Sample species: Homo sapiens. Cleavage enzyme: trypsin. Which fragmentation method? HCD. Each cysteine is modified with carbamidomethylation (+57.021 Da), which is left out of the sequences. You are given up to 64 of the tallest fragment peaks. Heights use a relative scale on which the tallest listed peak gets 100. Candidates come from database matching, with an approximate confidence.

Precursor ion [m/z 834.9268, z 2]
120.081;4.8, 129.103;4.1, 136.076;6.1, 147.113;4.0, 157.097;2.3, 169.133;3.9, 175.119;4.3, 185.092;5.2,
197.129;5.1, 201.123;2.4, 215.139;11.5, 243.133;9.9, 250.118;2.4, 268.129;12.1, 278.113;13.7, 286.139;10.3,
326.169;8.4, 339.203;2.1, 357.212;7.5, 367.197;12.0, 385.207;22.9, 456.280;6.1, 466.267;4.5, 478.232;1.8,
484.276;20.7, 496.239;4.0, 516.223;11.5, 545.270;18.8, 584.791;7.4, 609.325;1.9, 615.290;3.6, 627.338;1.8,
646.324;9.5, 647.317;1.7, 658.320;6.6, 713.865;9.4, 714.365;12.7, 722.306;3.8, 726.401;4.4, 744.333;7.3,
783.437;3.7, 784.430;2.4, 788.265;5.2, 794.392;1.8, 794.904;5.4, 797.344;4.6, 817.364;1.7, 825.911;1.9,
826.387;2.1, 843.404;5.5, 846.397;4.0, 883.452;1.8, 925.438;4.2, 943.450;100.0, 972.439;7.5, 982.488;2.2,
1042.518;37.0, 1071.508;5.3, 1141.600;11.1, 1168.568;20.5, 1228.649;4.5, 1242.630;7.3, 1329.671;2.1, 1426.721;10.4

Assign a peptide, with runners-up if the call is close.
IEPSTVVPAQ[Deamidated]TPWDK (99%)

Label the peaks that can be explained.
y1-H2O 129.103
y1 147.113
PS-CO internal 157.097
VP-CO internal 169.133
PS internal 185.092
VP internal 197.129
TV internal 201.123
a2 215.139
b2 243.133
PST-H2O internal 268.129
PST internal 286.139
PSTV internal 385.207
PSTVV internal 484.276
PAQ[Deamidated]TP internal 496.239
y4 545.270
b6-H2O 609.325
b6 627.338
y5 646.324
y13++ 713.865
y13++ M+1 714.365
b7 726.401
prec-H2O++ 825.911
y7 846.397
y8-H2O 925.438
y8 943.450
y9 1042.518
y10 1141.600
y11 1242.630
y12 1329.671
y13 1426.721

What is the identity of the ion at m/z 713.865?
m/z 713.865: y13++, the last 13 residues (PSTVVPAQTPWDK), charge 2+.

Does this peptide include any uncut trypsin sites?
None present.